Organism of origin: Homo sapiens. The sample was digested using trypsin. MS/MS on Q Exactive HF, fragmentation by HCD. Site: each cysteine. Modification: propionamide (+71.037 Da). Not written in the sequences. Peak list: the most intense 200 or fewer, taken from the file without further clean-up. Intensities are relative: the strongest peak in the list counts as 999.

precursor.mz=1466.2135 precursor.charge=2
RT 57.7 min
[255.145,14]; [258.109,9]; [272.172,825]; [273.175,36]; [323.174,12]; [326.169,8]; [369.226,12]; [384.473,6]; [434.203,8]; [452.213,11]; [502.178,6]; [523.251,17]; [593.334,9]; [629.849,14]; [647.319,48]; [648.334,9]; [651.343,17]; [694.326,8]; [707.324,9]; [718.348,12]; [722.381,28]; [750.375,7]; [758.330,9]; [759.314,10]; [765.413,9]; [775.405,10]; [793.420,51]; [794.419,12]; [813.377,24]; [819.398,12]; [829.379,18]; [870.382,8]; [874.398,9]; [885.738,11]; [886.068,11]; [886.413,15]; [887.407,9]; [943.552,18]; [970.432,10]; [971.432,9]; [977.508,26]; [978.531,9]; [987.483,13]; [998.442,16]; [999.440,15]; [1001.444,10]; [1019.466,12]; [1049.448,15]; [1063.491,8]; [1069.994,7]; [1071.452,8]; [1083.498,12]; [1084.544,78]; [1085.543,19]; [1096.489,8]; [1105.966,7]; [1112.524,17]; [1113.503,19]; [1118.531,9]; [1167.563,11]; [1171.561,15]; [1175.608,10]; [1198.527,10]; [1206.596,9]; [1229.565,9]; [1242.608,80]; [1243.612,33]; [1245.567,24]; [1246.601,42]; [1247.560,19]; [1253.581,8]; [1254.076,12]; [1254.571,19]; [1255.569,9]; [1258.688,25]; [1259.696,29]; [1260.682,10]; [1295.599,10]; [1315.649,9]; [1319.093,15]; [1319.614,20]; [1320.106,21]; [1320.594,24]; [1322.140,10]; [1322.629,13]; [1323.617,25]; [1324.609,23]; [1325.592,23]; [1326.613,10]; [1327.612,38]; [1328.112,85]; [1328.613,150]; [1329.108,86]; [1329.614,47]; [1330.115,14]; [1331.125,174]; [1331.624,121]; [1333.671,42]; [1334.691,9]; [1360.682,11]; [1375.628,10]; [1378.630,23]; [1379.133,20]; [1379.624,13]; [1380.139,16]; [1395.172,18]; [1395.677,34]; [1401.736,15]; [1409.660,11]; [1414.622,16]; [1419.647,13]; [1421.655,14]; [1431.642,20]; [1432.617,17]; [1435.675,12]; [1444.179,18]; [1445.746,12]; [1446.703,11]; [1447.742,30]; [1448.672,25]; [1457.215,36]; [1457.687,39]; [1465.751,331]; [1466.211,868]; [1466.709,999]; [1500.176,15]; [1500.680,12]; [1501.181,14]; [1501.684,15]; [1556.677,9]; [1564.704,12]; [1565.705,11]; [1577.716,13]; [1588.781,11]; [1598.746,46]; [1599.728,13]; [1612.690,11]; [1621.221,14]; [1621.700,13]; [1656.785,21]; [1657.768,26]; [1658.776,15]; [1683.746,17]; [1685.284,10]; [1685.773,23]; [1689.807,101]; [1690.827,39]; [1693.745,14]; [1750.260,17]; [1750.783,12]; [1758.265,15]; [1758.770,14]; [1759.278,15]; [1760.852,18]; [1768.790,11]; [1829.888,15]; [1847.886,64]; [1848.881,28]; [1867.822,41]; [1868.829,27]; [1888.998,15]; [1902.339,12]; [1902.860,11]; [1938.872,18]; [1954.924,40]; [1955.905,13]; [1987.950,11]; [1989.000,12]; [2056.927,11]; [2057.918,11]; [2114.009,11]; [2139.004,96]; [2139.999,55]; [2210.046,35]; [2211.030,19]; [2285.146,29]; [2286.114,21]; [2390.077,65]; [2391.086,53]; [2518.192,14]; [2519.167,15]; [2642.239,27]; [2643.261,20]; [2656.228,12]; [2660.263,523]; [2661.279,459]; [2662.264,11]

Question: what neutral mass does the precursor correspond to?
Taking the proton mass 1.00728 off the m/z and then multiplying by 2 gives 2930.412 Da.

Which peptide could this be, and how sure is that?
AAKPGPAEAPSPTASPSGDASPPATAPYDPR (confidence 99%)

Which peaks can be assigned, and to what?
255.15 -> y2-NH3 | 272.17 -> y2 | 273.18 -> y2 isotope | 323.17 -> internal-PGPA | 452.21 -> internal-PGPAE | 523.25 -> internal-PGPAEA | 593.33 -> b7 | 647.32 -> y5 | 718.35 -> y6 | 722.38 -> b8 | 750.38 -> b17-H2O++ | 775.41 -> b9-H2O | 793.42 -> b9 | 794.42 -> b9 isotope | 819.40 -> y7 | 870.38 -> y18-NH3++ | 977.51 -> b11 | 987.48 -> y9 | 1069.99 -> y22++ | 1084.54 -> y10 | 1085.54 -> y10 isotope | 1171.56 -> y11 | 1175.61 -> b13 | 1242.61 -> y12 | 1243.61 -> y12 isotope | 1245.57 -> y26-NH3++ | 1315.65 -> b15-H2O | 1331.13 -> y28++ | 1331.62 -> y28++ isotope | 1333.67 -> b15 | 1395.17 -> y29++ | 1395.68 -> y29++ isotope | 1457.22 -> p-H2O++ | 1457.69 -> p-NH3++ | 1466.21 -> p++ | 1466.71 -> p++ isotope | 1598.75 -> y16 | 1685.77 -> y17 | 1689.81 -> b19 | 1760.85 -> b20 | 1829.89 -> b21-H2O | 1847.89 -> b21 | 1848.88 -> b21 isotope | 1954.92 -> y20 | 2139.00 -> y22 | 2140.00 -> y22 isotope | 2210.05 -> y23 | 2285.15 -> b26 | 2642.24 -> b29-H2O | 2643.26 -> b29-H2O isotope | 2660.26 -> b29 | 2661.28 -> b29 isotope | 2662.26 -> b29 2nd isotope

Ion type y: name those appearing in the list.
y2, y5, y6, y7, y9, y10, y11, y12, y16, y17, y20, y22, y23, y28 and y29.